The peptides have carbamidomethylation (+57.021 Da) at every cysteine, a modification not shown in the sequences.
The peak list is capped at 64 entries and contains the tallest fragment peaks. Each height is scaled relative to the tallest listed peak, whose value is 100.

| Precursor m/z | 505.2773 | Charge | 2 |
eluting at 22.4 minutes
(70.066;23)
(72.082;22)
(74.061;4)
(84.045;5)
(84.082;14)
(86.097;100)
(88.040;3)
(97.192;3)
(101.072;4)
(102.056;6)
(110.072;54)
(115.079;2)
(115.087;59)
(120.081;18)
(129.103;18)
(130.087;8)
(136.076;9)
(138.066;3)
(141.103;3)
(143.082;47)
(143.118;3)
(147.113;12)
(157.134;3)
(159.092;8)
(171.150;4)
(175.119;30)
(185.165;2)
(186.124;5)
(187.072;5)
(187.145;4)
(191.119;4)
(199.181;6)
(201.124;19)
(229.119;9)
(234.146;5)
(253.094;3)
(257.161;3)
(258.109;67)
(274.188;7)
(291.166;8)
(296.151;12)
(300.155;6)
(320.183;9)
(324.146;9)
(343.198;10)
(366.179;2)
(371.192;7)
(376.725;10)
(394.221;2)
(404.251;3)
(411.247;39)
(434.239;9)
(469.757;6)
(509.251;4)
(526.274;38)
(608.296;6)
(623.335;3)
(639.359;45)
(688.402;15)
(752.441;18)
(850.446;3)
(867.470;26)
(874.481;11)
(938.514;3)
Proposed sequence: AADLLDHVR (prob. 0.99)
PTMs: none
Precursor mass error: +4.8 ppm
Share of listed intensity explained: 73%
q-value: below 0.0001
Precursor neutral mass: 1008.540 Da
Order not shown by the fragments: none
Fragment matches:
(70.066;23) ?
(72.082;22) immonium V
(74.061;4) ?
(84.045;5) ?
(84.082;14) ?
(86.097;100) immonium L/I
(88.040;3) immonium D
(97.192;3) ?
(101.072;4) ?
(102.056;6) ?
(110.072;54) immonium H
(115.079;2) ?
(115.087;59) a2
(120.081;18) ?
(129.103;18) ?
(130.087;8) ?
(136.076;9) ?
(138.066;3) ?
(141.103;3) ?
(143.082;47) b2
(143.118;3) ?
(147.113;12) ?
(157.134;3) ?
(159.092;8) ?
(171.150;4) ?
(175.119;30) y1
(185.165;2) ?
(186.124;5) ?
(187.072;5) internal-AD
(187.145;4) ?
(191.119;4) ?
(199.181;6) ?
(201.124;19) internal-DL-CO
(229.119;9) internal-DL
(234.146;5) ?
(253.094;3) internal-DH
(257.161;3) y2-NH3
(258.109;67) b3
(274.188;7) y2
(291.166;8) ?
(296.151;12) ?
(300.155;6) internal-ADL
(320.183;9) y5++
(324.146;9) ?
(343.198;10) a4
(366.179;2) internal-LDH
(371.192;7) b4
(376.725;10) y6++
(394.221;2) y3-NH3
(404.251;3) ?
(411.247;39) y3
(434.239;9) y7++
(469.757;6) y8++
(509.251;4) y4-NH3
(526.274;38) y4
(608.296;6) ?
(623.335;3) ?
(639.359;45) y5
(688.402;15) ?
(752.441;18) y6
(850.446;3) y7-NH3
(867.470;26) y7
(874.481;11) ?
(938.514;3) y8
Apparently also in the isolation window: HWGGGILGSK, charge 2, m/z 506.27; its peaks: y1 147.11, y2 234.15, y3 291.17, b2 324.15, y4 404.25, b6 608.30, y8 688.40, y9 874.48

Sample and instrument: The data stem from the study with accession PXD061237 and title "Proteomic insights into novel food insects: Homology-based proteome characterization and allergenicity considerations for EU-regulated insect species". Sample conditions: material: dried whole insect powder. Proteolytic enzyme: trypsin. What were the spectra measured on? Q Exactive HF.